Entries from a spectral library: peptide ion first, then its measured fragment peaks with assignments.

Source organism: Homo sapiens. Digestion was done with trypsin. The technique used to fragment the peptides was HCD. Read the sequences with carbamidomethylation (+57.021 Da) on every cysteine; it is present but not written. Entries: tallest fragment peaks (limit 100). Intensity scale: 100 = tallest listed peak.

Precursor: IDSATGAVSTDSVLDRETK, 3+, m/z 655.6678
(110.072, 19)
(120.081, 35)
(125.211, 8)
(129.103, 68) y1-H2O
(130.087, 23) y1-NH3
(136.076, 64)
(147.113, 56) y1
(155.082, 10)
(157.134, 9)
(159.077, 70)
(171.113, 26)
(173.093, 18)
(175.119, 53)
(183.114, 20)
(185.093, 11)
(187.072, 31)
(201.088, 12)
(201.124, 66) a2
(203.122, 12)
(204.136, 16)
(217.083, 14)
(226.118, 19)
(228.806, 12)
(229.119, 73) b2
(230.117, 14)
(235.145, 17)
(243.111, 17)
(248.161, 25) y2
(263.142, 19)
(272.171, 17)
(291.924, 14)
(298.141, 18) b3-H2O
(302.100, 32)
(318.179, 23)
(341.183, 17)
(355.073, 20)
(357.069, 22)
(357.141, 21)
(392.181, 23)
(417.127, 20)
(433.090, 15)
(488.168, 16)
(524.265, 27)
(526.248, 16)
(533.307, 22) y4
(537.329, 27)
(550.302, 29)
(560.302, 26)
(571.356, 23)
(573.631, 15)
(606.812, 60)
(626.319, 22)
(675.346, 24) y12(2+)
(723.370, 90)
(739.385, 22) y14(2+)
(739.897, 39)
(789.903, 78) y15(2+)
(790.402, 83) y15(2+) isotope
(822.440, 57)
(825.415, 23) y16(2+)
(828.462, 28)
(868.940, 100) y17(2+)
(909.445, 22)
(922.456, 26)
(926.453, 33) y18(2+)
(947.509, 27) y8
(995.753, 22)
(1008.518, 46)
(1014.558, 20)
(1049.489, 21)
(1163.614, 19)
(1250.635, 55) y11
How sure: 99%

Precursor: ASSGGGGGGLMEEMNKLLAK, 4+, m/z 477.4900
(113.071, 6)
(115.051, 7) int GG
(117.066, 6) int SG-CO
(120.081, 3)
(127.051, 4) int SG-H2O
(129.066, 3)
(129.103, 3) y1-H2O
(131.082, 15) a2
(136.076, 4)
(141.066, 3) b2-H2O
(143.118, 2)
(145.061, 12) int SG
(147.077, 4) int SS-CO
(157.061, 4) int SS-H2O
(159.077, 14) b2
(172.072, 5) int GGG
(173.129, 2)
(175.072, 3) int SS
(175.119, 14)
(184.072, 7) int SGG-H2O
(196.071, 2)
(201.099, 3)
(202.082, 4) int SGG
(214.082, 3)
(215.139, 4)
(228.098, 5) b3-H2O
(228.135, 2) int GGL
(229.093, 5) int GGGG
(233.096, 2) int ME-CO
(241.095, 3)
(257.161, 3)
(261.090, 3) int ME
(286.115, 3)
(298.113, 2)
(314.182, 4)
(325.124, 2)
(353.191, 3)
(355.138, 2)
(371.205, 3)
(394.146, 2)
(402.875, 7) y10(3+)
(409.246, 11) y7(2+)
(412.158, 9)
(427.277, 2)
(438.210, 2)
(453.210, 4)
(454.973, 2)
(459.577, 2) y12(3+)
(464.763, 3) y8-H2O(2+)
(465.256, 3) y8-NH3(2+)
(473.767, 27) y8(2+)
(481.180, 6)
(482.173, 2)
(495.833, 3)
(497.247, 2)
(497.590, 8) y14(3+)
(516.598, 6) y15(3+)
(520.773, 2)
(521.268, 2)
(525.244, 8)
(529.283, 9) y9-H2O(2+)
(529.936, 2)
(535.606, 5) y16(3+)
(538.288, 72) y9(2+)
(542.936, 2)
(543.269, 3)
(548.607, 3)
(548.943, 4)
(552.216, 5)
(554.613, 2) y17(3+)
(566.277, 3)
(570.228, 5) b9-H2O
(577.619, 3)
(585.798, 3)
(588.235, 3) b9
(594.263, 2)
(594.804, 3) y10-H2O(2+)
(595.297, 9) y10-NH3(2+)
(600.277, 5)
(603.809, 100) y10(2+)
(660.351, 14) y11(2+)
(665.299, 2)
(688.861, 23) y12(2+)
(708.859, 2) y13-NH3(2+)
(713.363, 4)
(717.372, 32) y13(2+)
(736.399, 2)
(737.375, 3) y14-NH3(2+)
(745.883, 34) y14(2+)
(753.377, 2)
(765.882, 3) y15-NH3(2+)
(774.393, 35) y15(2+)
(794.393, 2) y16-NH3(2+)
(800.457, 2) y7-NH3
(802.904, 39) y16(2+)
(804.896, 2)
(822.903, 3) y17-NH3(2+)
(831.414, 24) y17(2+)
(901.461, 2)
(1050.509, 2)
How sure: 99%

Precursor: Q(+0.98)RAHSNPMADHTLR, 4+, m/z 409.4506
(110.071, 24) imm H
(122.081, 17)
(129.102, 3)
(136.075, 3)
(136.085, 1)
(153.102, 7)
(157.060, 3)
(166.061, 6)
(175.119, 11) y1
(181.108, 9)
(192.076, 14)
(201.105, 8)
(202.081, 4)
(209.103, 100)
(224.624, 15)
(225.096, 3)
(229.100, 5)
(233.629, 18)
(235.081, 1)
(247.626, 13) b4(2+)
(253.091, 3)
(254.652, 4) y4-H2O(2+)
(260.113, 7)
(263.658, 7) y4(2+)
(268.139, 4) b2-H2O
(277.144, 3)
(278.124, 22) int AHS-H2O
(282.137, 4) b5-H2O(2+)
(286.150, 2) b2
(288.202, 6) y2
(291.143, 6) b5(2+)
(296.134, 26) int AHS
(308.158, 5)
(309.090, 2)
(314.159, 4) y8(3+)
(316.648, 3)
(321.130, 6)
(325.160, 3)
(325.654, 3)
(330.645, 3)
(334.165, 3)
(334.819, 4)
(339.156, 9) b6-H2O(2+)
(340.823, 4)
(346.161, 3)
(347.146, 5)
(347.678, 3)
(348.164, 15) b6(2+)
(349.125, 29)
(356.688, 4) y6(2+)
(357.129, 4)
(360.189, 3)
(362.156, 7)
(364.172, 17)
(365.156, 5)
(367.135, 22)
(374.157, 7)
(375.140, 3)
(382.182, 15)
(389.250, 23) y3
(392.167, 70)
(395.942, 3)
(396.191, 6)
(396.437, 2)
(396.691, 8) b7(2+)
(400.452, 7)
(400.693, 9)
(400.944, 7)
(404.701, 2)
(404.948, 16) prec-H2O(4+)
(405.197, 19) prec-NH3(4+)
(405.741, 8)
(406.235, 6)
(415.163, 6) int PMAD
(422.211, 7) y7(2+)
(461.732, 9) y8-H2O(2+)
(463.254, 2)
(466.248, 3) a4
(470.736, 16) y8(2+)
(476.235, 3) b4-H2O
(494.246, 12) b4
(498.770, 14)
(499.266, 18)
(507.229, 5)
(508.297, 4) y4-H2O
(526.307, 12) y4
(555.241, 2) b10(2+)
(563.266, 3) b5-H2O
(564.284, 3)
(581.279, 2) b5
(598.302, 3)
(613.309, 2)
(623.320, 1) y5-H2O
(641.335, 5) y5
(677.317, 3) b6-H2O
(678.311, 1)
(694.355, 4) y6-H2O
(695.318, 10) b6
(712.370, 16) y6
(843.410, 7) y7
How sure: 99%

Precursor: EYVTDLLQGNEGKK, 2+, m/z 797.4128
(110.072, 4)
(120.082, 20)
(129.103, 34) y1-H2O
(136.077, 7) imm Y
(146.737, 3)
(147.114, 7) y1
(175.119, 4)
(177.505, 3)
(196.149, 4)
(199.823, 4)
(201.124, 8) int VT
(212.104, 5)
(225.891, 4)
(226.155, 5)
(242.152, 5) int LQ
(244.093, 4) int NE
(244.168, 10)
(247.109, 9)
(265.120, 65) a2
(272.970, 4)
(275.103, 21) b2-H2O
(276.827, 4)
(293.115, 85) b2
(294.953, 7)
(313.028, 5)
(316.152, 5) int VTD
(330.169, 8) int TDL
(332.230, 9) y3
(346.177, 6)
(364.185, 5) a3
(367.630, 4)
(374.173, 20) b3-H2O
(392.184, 11) b3
(457.210, 7)
(475.220, 9) b4-H2O
(493.229, 11) b4
(526.896, 5)
(547.105, 5)
(564.277, 6)
(572.235, 7)
(575.319, 7) y5
(590.250, 24) b5-H2O
(601.829, 22) y11(2+)
(608.257, 11) b5
(632.340, 65) y6
(651.359, 32) y12(2+)
(671.348, 6)
(671.838, 10)
(677.348, 6)
(681.324, 34)
(703.341, 18) b6-H2O
(721.344, 8) b6
(732.895, 7) y13(2+)
(733.386, 6)
(743.375, 38) y7-NH3
(744.369, 10)
(760.398, 47) y7
(764.390, 9)
(788.415, 37) prec-H2O(2+)
(788.909, 50) prec-NH3(2+)
(834.431, 9) b7
(858.729, 42)
(859.062, 40)
(859.395, 23)
(873.479, 81) y8
(903.440, 10)
(908.087, 21)
(924.518, 8)
(964.484, 11)
(986.558, 38) y9
(1101.601, 47) y10
(1139.526, 7)
(1185.621, 12) y11-NH3
(1202.645, 100) y11
(1301.718, 23) y12
(1618.603, 9)
How sure: 99%